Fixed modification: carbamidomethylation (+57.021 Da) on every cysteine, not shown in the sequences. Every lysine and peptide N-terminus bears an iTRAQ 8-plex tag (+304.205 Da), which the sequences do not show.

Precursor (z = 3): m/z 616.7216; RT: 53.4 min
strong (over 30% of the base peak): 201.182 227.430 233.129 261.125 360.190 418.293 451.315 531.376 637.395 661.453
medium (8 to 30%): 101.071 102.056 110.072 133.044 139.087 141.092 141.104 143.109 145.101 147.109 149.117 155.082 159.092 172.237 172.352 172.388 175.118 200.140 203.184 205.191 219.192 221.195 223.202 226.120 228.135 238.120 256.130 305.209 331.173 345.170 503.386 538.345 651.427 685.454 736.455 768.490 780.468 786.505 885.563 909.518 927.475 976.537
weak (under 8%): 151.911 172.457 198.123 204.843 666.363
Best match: LIPGTVVQVWK (very high)
Calculated monoisotopic mass: 1847.1494 Da | Explained intensity: 37% | Backbone bonds with an ion: 8 of 10 | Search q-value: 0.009 | Precursor neutral mass: 1847.143 Da | Residues whose order the peaks leave open: P3-G4, V7-Q8
Peak assignments:
ion	m/z
immonium Q	101.071
immonium W	159.092
PGT internal	256.130
intact tag	305.209
b1	418.293
y1	451.315
a2	503.386
b2	531.376
y2	637.395
b4	685.454
y3	736.455
b5-18	768.490
b5	786.505
b6	885.563

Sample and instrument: Origin (species): Capra hircus. Sample conditions: strain: Anhui white goat; material: ovary; itraq mix: prepubertal and pubertal ovaries. Digestion of the proteins employed trypsin. For these measurements the instrument was Q Exactive HF.